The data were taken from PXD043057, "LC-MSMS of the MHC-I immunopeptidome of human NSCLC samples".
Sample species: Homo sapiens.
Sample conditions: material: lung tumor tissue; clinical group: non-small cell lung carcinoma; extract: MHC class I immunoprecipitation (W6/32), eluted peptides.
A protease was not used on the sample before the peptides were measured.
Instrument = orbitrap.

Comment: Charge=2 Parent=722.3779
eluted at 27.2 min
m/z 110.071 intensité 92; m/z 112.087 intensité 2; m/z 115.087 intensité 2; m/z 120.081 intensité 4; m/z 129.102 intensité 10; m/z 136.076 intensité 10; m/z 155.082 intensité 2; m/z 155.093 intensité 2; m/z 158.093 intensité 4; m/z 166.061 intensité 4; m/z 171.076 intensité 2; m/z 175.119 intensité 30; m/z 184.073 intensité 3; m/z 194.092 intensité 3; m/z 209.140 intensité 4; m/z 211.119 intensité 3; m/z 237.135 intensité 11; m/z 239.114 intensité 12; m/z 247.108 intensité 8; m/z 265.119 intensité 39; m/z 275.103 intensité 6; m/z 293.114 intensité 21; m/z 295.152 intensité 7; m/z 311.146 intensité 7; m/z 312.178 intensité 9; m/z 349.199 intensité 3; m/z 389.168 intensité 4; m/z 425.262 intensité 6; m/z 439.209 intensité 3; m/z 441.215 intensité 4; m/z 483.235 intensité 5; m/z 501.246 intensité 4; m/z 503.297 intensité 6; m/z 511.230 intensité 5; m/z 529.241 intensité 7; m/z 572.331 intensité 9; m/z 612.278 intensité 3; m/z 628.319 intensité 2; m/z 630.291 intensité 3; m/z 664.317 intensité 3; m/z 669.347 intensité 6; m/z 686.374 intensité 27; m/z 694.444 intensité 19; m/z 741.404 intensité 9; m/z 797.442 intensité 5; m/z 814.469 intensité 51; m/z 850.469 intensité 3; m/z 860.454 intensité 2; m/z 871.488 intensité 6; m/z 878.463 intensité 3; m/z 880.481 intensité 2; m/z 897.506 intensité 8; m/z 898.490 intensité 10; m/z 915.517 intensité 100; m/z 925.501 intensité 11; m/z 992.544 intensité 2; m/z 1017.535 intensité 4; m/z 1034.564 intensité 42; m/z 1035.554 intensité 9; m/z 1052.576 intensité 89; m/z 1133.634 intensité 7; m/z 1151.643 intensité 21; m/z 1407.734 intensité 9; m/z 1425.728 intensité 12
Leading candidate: EYVHTKNFLHR
Reliability: 0.50
Could also be: EYVHTKNFIHR 0.50
Neutral mass: 1442.741 Da
Ions assigned, assuming the first:
915.517	y7
110.071	immonium H
1052.576	y8
814.469	y6
1034.564	y8-H2O
265.119	a2
175.119	y1
686.374	y5
1151.643	y9
293.114	b2
239.114	internal HT
237.135	internal VH
136.076	immonium Y
898.490	y7-NH3
312.178	y2
572.331	y4
1035.554	y8-NH3
897.506	y7-H2O
1133.634	y9-H2O
295.152	y2-NH3
529.241	b4
503.297	internal KNFL
669.347	y5-NH3
275.103	b2-H2O
425.262	y3
511.230	b4-H2O
797.442	y6-NH3
209.140	internal VH-CO
158.093	y1-NH3
501.246	b8-H2O++
120.081	immonium F
612.278	b5-H2O
211.119	internal HT-CO
630.291	b5
112.087	immonium R-NH3